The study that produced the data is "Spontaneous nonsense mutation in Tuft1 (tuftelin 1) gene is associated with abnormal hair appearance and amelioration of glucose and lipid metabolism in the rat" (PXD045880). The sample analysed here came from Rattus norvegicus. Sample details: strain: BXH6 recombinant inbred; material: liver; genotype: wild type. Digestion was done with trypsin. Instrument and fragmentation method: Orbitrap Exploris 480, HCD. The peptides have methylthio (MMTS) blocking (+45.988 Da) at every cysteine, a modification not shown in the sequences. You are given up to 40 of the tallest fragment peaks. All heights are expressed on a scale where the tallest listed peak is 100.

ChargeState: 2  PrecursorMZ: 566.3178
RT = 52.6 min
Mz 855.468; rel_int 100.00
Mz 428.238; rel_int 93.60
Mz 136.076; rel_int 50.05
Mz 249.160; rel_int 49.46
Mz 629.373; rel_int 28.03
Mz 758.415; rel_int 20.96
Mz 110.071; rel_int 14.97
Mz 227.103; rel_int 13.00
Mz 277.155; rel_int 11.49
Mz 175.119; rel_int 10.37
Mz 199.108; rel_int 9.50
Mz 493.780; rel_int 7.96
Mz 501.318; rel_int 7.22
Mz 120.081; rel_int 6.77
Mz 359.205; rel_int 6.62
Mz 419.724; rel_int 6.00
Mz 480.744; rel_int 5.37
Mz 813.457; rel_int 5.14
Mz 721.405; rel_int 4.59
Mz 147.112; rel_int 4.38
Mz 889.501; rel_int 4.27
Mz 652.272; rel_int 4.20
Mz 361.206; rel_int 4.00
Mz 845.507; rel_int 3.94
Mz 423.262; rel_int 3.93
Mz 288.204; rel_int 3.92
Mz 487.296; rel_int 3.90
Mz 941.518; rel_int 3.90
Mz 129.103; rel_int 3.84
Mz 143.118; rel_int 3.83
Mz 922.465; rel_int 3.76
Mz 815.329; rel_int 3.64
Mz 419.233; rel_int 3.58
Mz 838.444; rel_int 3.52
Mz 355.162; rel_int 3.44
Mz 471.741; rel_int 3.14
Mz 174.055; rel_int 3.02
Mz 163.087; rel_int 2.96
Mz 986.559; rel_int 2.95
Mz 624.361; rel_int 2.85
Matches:
  YLPEQNVLR (probable, 90%)
Modified residues: none; Chemical formula: C51H82N14O15; Calculated mass: 1130.6084 Da; Matched intensity: 78%; Backbone bonds with an ion: 6 of 8; Precursor neutral mass: 1130.621 Da
Fragment assignments:
136.076	Y immonium
175.119	y1
199.108	int. PE-CO
227.103	int. PE
249.160	a2
277.155	b2
288.204	y2
355.162	int. PEQ
419.233	y7-H2O++
419.724	y7-NH3++
428.238	y7++
501.318	y4
629.373	y5
758.415	y6
838.444	y7-NH3
855.468	y7